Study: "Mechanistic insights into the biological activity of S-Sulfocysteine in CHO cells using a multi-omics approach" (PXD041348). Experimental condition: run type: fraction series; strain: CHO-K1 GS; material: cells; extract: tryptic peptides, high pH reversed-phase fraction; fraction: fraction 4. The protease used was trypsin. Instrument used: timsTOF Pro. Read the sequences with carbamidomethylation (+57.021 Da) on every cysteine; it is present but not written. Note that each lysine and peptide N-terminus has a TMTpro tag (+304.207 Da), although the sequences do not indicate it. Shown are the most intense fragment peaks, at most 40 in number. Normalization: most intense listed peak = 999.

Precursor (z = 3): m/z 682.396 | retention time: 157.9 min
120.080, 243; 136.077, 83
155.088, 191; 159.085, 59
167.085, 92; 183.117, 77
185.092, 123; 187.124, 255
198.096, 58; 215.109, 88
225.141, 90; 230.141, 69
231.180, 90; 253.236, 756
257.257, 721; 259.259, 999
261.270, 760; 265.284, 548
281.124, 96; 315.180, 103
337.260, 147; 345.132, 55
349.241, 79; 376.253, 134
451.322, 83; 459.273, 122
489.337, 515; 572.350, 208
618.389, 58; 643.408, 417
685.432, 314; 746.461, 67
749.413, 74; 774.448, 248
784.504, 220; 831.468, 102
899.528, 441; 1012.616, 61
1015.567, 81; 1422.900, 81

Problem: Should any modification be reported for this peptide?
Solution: None.

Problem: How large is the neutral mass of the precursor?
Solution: 2044.166 Da, where the mass equals 3 times (m/z − 1.00728).

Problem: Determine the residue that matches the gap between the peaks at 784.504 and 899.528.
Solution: Between the peaks lies a gap of 115.024, matching aspartate (D), for which the residue mass is 115.027.

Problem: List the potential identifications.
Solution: ALPGMGTTIDVILINGR [very high, 99%]

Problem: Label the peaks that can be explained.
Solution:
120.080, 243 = unknown; 136.077, 83 = unknown
155.088, 191 = unknown; 159.085, 59 = unknown
167.085, 92 = unknown; 183.117, 77 = unknown
185.092, 123 = unknown; 187.124, 255 = unknown
198.096, 58 = unknown; 215.109, 88 = unknown
225.141, 90 = unknown; 230.141, 69 = y4++
231.180, 90 = unknown; 253.236, 756 = unknown
257.257, 721 = unknown; 259.259, 999 = unknown
261.270, 760 = unknown; 265.284, 548 = unknown
281.124, 96 = unknown; 315.180, 103 = unknown
337.260, 147 = unknown; 345.132, 55 = unknown
349.241, 79 = unknown; 376.253, 134 = b1
451.322, 83 = unknown; 459.273, 122 = y4
489.337, 515 = b2; 572.350, 208 = y5
618.389, 58 = unknown; 643.408, 417 = b4
685.432, 314 = y6; 746.461, 67 = unknown
749.413, 74 = unknown; 774.448, 248 = b5
784.504, 220 = y7; 831.468, 102 = b6
899.528, 441 = y8; 1012.616, 61 = y9
1015.567, 81 = b8-H2O; 1422.900, 81 = unknown

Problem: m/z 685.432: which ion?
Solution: The ion at m/z 685.432 is y6, corresponding to the last 6 residues (ILINGR), charge 1+.

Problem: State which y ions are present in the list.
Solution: y4, y5, y6, y7, y8 and y9.

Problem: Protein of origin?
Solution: Eukaryotic translation initiation factor 5B (Eif5b, A0A8C2LV21), residues 862 to 878; the same sequence is also encoded elsewhere (other genes: 1).